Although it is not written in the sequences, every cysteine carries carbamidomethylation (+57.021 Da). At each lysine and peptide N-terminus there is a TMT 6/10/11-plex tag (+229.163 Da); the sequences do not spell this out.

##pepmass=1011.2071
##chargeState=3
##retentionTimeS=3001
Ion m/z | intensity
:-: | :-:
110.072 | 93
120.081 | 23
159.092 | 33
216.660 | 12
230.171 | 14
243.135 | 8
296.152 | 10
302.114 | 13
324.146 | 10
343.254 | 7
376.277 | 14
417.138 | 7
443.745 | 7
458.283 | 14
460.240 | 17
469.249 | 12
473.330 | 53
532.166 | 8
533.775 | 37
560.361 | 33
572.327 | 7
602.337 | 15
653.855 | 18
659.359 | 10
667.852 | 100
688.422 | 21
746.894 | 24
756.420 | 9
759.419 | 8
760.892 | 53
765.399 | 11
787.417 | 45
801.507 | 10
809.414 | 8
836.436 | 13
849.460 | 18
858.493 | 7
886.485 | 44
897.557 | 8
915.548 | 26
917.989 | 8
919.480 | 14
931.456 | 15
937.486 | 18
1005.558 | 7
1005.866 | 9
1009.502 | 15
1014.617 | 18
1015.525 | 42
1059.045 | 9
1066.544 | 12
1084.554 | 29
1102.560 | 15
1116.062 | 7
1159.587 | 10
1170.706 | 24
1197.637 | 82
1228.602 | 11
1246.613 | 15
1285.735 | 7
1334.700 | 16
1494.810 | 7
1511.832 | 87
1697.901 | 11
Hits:
* DSAVYATFLHWPEDGVVNLQSPK: 99%
Modified residues: only the fixed ones
Chemical formula: C134[13C]8H213N31[15N]2O40
Precursor error: +4.6 ppm
Backbone bonds with an ion: 18 of 22
Stretches of unproven order: D1-V4, G15-V16
Interpreted peaks:
  110.072 immonium H
  120.081 immonium F
  159.092 immonium W
  230.171 whole tag
  296.152 internal-HW-CO
  324.146 internal-HW
  376.277 y1
  473.330 y2
  560.361 y3
  602.337 b4
  667.852 b10²⁺
  688.422 y4
  756.420 y12²⁺
  760.892 b11²⁺
  765.399 b5
  801.507 y5
  809.414 b12²⁺
  836.436 b6
  849.460 y13²⁺
  915.548 y6
  917.989 y14²⁺
  919.480 b7-H2O
  931.456 b14²⁺
  937.486 b7
  1009.502 b16²⁺
  1014.617 y7
  1066.544 b8-H2O
  1084.554 b8
  1116.062 b18²⁺
  1170.706 y9
  1197.637 b9
  1285.735 y10
  1334.700 b10
  1494.810 y12-NH3
  1511.832 y12
  1697.901 y13

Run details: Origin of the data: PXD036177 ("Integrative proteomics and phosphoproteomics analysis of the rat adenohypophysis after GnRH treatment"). Species of origin: Rattus norvegicus. The protein sample was treated with trypsin for digestion. The mass spectrometer used was Q Exactive HF, with HCD as the fragmentation method.